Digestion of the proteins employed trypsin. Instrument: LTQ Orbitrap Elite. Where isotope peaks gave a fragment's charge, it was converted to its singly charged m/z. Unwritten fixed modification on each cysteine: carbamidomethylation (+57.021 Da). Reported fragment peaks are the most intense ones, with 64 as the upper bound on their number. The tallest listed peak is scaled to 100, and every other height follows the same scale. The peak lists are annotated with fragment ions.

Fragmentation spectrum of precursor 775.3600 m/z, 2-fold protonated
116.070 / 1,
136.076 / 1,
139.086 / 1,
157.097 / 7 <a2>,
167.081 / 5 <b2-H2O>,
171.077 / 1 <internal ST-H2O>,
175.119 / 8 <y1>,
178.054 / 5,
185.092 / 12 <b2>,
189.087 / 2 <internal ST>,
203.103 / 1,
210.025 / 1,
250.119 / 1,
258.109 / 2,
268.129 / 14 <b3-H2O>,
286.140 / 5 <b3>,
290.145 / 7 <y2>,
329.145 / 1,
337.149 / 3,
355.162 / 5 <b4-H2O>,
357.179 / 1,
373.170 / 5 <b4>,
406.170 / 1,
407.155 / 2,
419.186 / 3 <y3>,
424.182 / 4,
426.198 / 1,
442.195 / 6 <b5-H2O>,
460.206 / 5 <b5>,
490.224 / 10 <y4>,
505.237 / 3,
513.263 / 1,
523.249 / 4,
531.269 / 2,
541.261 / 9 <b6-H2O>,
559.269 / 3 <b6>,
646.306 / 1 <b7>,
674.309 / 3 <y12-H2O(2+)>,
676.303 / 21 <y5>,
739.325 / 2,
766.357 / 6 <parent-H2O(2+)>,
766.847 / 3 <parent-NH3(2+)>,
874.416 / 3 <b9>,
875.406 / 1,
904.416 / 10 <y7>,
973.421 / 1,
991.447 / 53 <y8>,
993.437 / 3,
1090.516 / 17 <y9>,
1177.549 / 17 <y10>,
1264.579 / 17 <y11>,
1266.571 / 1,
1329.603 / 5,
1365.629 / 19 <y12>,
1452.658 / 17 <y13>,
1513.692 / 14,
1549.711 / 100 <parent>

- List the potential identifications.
  PSTSSVSEVWAEDR
Estimated confidence: 0.99
Alternative assignments: none

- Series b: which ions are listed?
  b2, b3, b4, b5, b6, b7 and b9.

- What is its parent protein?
  Tudor domain-containing protein 3 (TDRD3, Q9H7E2), residues 361 to 374.

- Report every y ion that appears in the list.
  y1, y2, y3, y4, y5, y7, y8, y9, y10, y11, y12 and y13.

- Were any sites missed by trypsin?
  Zero missed sites.